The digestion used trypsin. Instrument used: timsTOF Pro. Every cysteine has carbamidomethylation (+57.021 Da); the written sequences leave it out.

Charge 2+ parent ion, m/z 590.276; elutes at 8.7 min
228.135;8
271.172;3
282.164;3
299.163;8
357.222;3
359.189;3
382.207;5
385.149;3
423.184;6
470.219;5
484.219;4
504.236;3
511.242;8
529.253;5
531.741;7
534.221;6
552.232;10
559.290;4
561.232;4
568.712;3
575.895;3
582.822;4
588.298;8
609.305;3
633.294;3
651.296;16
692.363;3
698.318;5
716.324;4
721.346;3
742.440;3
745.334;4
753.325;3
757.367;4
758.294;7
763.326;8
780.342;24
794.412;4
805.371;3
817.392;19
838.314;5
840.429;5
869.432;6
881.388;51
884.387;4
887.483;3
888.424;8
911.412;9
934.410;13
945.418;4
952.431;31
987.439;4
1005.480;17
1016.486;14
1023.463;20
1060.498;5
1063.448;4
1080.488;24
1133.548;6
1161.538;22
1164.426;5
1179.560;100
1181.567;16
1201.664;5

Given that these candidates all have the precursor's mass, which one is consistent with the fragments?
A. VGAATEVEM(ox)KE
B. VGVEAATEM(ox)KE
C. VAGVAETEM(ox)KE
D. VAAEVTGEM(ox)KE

Option A.

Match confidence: secure, 99%
Fragment assignments: 228.135 b3; 359.189 y3-CH4SO; 382.207 b5-H2O; 423.184 y3; 511.242 b6-H2O; 529.253 b6; 531.741 y10-H2O++; 534.221 y4-H2O; 552.232 y4; 633.294 y5-H2O; 651.296 y5; 757.367 b8; 763.326 y6-NH3; 780.342 y6; 817.392 y7-CH4SO; 881.388 y7; 888.424 y8-CH4SO; 934.410 y8-H2O; 952.431 y8; 1016.486 y10-CH4SO; 1023.463 y9; 1063.448 y10-NH3; 1080.488 y10; 1179.560 prec